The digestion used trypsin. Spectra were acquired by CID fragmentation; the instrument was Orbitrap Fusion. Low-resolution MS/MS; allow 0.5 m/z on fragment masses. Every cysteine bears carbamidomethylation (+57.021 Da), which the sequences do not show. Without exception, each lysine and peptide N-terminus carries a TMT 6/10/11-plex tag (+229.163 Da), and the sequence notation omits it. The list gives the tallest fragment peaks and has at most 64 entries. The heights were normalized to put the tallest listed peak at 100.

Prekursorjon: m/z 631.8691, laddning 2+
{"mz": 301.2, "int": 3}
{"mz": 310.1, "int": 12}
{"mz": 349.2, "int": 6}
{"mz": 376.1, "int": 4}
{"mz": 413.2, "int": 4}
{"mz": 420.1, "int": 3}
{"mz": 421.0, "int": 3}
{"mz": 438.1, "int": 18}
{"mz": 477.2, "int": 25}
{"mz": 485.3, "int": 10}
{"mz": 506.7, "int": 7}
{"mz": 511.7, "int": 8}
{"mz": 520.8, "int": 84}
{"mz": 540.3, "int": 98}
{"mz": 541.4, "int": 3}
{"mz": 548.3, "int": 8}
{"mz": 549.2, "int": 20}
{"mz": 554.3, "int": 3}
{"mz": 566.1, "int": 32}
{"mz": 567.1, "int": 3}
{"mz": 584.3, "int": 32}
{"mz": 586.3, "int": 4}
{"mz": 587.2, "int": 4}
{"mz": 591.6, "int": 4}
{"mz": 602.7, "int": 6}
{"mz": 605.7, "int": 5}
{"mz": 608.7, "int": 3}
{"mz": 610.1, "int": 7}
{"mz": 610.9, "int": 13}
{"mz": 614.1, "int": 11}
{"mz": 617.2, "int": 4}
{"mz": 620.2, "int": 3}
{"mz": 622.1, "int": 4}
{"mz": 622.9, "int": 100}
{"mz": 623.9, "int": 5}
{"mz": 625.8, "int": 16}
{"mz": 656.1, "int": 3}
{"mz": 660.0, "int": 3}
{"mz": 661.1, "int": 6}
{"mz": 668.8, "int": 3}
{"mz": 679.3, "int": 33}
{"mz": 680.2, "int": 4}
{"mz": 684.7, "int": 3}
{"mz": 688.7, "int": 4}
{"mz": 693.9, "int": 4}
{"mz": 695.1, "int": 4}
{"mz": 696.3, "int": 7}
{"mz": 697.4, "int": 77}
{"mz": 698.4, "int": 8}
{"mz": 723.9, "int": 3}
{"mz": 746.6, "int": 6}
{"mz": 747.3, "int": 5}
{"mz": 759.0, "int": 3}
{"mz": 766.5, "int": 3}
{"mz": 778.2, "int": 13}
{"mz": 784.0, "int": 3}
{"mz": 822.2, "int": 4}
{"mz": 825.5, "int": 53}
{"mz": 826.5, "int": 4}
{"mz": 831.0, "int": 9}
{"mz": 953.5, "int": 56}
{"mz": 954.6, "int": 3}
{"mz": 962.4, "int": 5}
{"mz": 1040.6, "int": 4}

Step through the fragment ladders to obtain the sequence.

Precursor neutral mass is 1261.724 Da (m/z 631.8691, charge state 2+).

y-ion series, C-terminus onward, starting at 19.018 (water plus a proton):
y ion 310.1: +291.1 = a gap (could be C(+57.02) + M, or Q + Y, in either order)
y ion 438.1: +128.0 = Q
y ion 566.1: +128.0 = Q
y ion 679.3: +113.2 = L/I
y ion 778.2: +98.9 = V
y ion 962.4: +184.2 = a gap (could be A + L/I, or P + S, in either order)
Going from the last y ion to the whole peptide (MH+): 300.3 = A with the terminal +229.16

b series, N-terminal residue first, counted from a proton (1.007):
b1 301.2: +300.2 = A with the terminal +229.16
b3 485.3: +184.1 = a gap (could be A + L/I, or P + S, in either order)
b4 584.3: +99.0 = V
b5 697.4: +113.1 = L/I
b6 825.5: +128.1 = Q
b7 953.5: +128.0 = Q
b8 1040.6: +87.1 = S
Between the last b ion and the whole peptide (MH+ - H2O): 204.1 = a gap (could be F + G, or G + M(+15.99), in either order)

Together the steps give A<gap 184.1>VLQQS<gap 204.1>, with each open stretch written as its mass. Leu and Ile weigh the same, so both are written L.

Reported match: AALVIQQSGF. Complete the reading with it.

AL weighs 184.121, for the gap of 184.1.
GF weighs 204.090, for the gap of 204.1.
Peptide mass: 1261.723 Da (calculated).

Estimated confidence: 99%
Identified fragments: 310.1 y3; 438.1 y4; 566.1 y5; 679.3 y6; 778.2 y7; 962.4 y9; 301.2 b1; 485.3 b3; 584.3 b4; 697.4 b5; 825.5 b6; 953.5 b7; 1040.6 b8; 420.1 y4-H2O; 549.2 y5-NH3; 622.9 precursor-H2O++; 567.1 y5 13C; 680.2 y6 13C; 698.4 b5 13C; 826.5 b6 13C; 954.6 b7 13C